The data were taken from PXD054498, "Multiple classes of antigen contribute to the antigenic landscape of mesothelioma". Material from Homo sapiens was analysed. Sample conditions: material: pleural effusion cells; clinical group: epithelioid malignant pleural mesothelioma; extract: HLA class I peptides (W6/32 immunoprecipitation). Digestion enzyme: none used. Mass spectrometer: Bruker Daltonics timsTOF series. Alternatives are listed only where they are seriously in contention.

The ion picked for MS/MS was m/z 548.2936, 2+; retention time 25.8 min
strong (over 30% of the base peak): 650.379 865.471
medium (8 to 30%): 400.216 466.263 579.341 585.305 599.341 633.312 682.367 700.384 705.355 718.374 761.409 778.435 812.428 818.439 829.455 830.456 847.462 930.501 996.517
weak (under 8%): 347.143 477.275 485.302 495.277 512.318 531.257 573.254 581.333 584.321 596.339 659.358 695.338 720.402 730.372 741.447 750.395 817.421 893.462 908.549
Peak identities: 466.263 [y4], 579.341 [y5 +L], 650.379 [y6 +A], 778.435 [y7 +Q], 865.471 [y8 +S], 996.517 [y9 +M], 829.455 [b8], 930.501 [b9 +T], 761.409 [y7-17], 847.462 [y8-18], 812.428 [b8-17], 400.216 [internal SQAL]
Rank 1: VMSQALKATF, 0.99
Error: -6.2 ppm; Matched intensity: 53%; Backbone bonds with an ion: 8 of 9; Species: Homo sapiens; Order not shown by the fragments: K7-A8